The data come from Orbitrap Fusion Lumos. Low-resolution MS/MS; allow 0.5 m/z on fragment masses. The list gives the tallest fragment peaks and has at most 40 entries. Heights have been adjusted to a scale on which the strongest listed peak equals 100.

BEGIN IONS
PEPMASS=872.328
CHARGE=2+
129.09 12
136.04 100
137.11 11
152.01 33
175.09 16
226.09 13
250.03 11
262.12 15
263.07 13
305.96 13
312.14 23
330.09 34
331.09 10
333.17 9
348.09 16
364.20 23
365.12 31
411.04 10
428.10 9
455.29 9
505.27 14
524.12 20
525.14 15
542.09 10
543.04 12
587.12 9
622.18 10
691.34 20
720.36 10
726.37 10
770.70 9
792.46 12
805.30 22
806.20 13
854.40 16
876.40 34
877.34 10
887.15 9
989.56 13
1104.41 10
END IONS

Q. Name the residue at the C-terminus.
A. Arginine (R)

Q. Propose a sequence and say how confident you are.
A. GGNES[Phospho]DDLANGETGGDR
Posterior probability: 99%

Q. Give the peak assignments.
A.
| m/z | ion |
|---|---|
| 175.09 | y(1) |
| 330.09 | a(4) or y(3)-NH3 |
| 505.27 | y(5) |
| 525.14 | b(5) |
| 542.09 | b(6)-H3PO4 |
| 622.18 | b(6)-H2O |
| 691.34 | y(7) |
| 805.30 | y(8) |
| 806.20 | y(8) M+1 |
| 876.40 | y(9) |
| 877.34 | y(9) M+1 |
| 989.56 | y(10) |
| 1104.41 | y(11) |

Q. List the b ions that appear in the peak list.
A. b5.

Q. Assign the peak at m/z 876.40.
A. That peak, m/z 876.40, is y(9): the last 9 residues (ANGETGGDR), charge 1+.